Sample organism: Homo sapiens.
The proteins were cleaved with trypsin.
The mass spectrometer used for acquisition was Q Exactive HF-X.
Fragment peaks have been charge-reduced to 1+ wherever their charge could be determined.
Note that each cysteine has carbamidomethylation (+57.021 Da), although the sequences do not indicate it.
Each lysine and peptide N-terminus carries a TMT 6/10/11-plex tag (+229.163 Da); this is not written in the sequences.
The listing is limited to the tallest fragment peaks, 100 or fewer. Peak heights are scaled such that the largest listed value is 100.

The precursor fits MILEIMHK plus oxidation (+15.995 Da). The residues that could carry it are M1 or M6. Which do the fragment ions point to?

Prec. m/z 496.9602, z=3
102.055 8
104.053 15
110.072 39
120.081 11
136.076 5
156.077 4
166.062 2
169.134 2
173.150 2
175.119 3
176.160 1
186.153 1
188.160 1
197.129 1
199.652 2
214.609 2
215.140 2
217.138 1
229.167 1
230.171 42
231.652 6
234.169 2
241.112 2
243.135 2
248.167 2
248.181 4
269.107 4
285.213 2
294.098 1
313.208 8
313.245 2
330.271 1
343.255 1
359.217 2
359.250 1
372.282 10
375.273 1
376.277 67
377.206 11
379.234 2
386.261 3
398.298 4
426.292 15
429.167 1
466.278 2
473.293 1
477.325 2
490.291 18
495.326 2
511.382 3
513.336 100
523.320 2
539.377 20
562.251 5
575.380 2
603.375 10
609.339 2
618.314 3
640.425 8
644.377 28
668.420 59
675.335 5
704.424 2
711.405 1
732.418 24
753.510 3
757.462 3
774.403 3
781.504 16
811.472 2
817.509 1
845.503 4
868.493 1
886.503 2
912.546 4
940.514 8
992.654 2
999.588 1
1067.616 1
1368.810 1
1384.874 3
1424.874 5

A fit to b2 at 490.291, y3 at 644.377 and b4 at 732.418 is obtained with M1 and not with M6. M[Oxidation]ILEIMHK, with M1 as the site.

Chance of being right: 99%
Interpreted peaks: imm(E) at 102.055; imm(M) at 104.053; imm(H) at 110.072; internal LE-CO at 215.140; whole tag at 230.171; internal MH-CO at 241.112; internal LE at 243.135; internal MH at 269.107; y1-NH3 at 359.250; y1 at 376.277; b1 at 377.206; y4^2 at 379.234; b2-CH4SO at 426.292; b2 at 490.291; y2-H2O at 495.326; y2 at 513.336; b3-CH4SO at 539.377; a3 at 575.380; b3 at 603.375; y3 at 644.377; b4-CH4SO at 668.420; a4 at 704.424; b4 at 732.418; y4 at 757.462; b5-CH4SO at 781.504; a5 at 817.509; b5 at 845.503; y5-H2O at 868.493; y5 at 886.503; b6-CH4SO at 912.546; y6 at 999.588